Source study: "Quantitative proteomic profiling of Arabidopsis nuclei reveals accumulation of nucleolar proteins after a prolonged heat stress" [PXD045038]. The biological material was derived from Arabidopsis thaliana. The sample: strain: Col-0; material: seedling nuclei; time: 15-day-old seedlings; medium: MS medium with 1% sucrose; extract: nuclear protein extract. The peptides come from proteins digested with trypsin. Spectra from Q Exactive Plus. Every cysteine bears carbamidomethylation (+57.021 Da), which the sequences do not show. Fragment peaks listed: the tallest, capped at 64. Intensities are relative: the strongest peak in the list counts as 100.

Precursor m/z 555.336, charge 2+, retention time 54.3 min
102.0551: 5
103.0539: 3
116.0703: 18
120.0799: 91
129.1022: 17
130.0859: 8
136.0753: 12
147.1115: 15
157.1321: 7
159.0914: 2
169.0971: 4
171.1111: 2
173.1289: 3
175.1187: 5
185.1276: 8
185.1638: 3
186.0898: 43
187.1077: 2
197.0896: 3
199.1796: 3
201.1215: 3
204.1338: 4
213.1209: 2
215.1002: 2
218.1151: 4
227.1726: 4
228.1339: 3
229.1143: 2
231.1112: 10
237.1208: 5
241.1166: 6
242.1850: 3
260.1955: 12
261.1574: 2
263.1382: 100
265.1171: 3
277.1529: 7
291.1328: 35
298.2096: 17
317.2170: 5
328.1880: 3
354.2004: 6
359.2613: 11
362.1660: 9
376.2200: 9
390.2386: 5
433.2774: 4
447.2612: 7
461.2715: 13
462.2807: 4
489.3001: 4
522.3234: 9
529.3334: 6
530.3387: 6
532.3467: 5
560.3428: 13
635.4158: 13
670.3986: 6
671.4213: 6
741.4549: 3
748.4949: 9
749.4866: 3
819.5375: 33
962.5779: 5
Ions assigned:
| m/z | ion |
|---|---|
| 147.11 | y1 +K |
| 260.20 | y2 +L |
| 359.26 | y3 +V |
| 522.32 | y4 +Y |
| 635.42 | y5 +I |
| 748.49 | y6 +I |
| 819.54 | y7 +A |
| 962.58 | y8 +E(me) |
| 291.13 | b2 +FE(me) |
| 362.17 | b3 +A |
| 129.10 | y1-H2O |
| 130.09 | y1-NH3 |
| 242.19 | y2-H2O |
| 263.14 | a2 |
| 157.13 | internal AI-CO |
| 185.13 | internal AI |
| 187.11 | internal E(me)A-CO |
| 197.09 | internal E(me)A-H2O |
| 199.18 | internal II-CO |
| 215.10 | internal E(me)A |
| 227.17 | internal II |
| 277.15 | internal IY |
| 298.21 | internal AII |
| 376.22 | internal IYV |
| 390.24 | internal IIY |
| 461.27 | internal AIIY |
| 489.30 | internal IIYV |
| 120.08 | imm. F |
| 136.08 | imm. Y |
Likeliest peptide: FE(me)AIIYVLK (probable)
Modifications: methylation on E2 | Monoisotopic mass: 1108.6532 Da | Intensity explained: 69% | Bonds covered: 8 of 8 | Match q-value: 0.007 | Observed mass: 1108.657 Da | Residues whose order the peaks leave open: none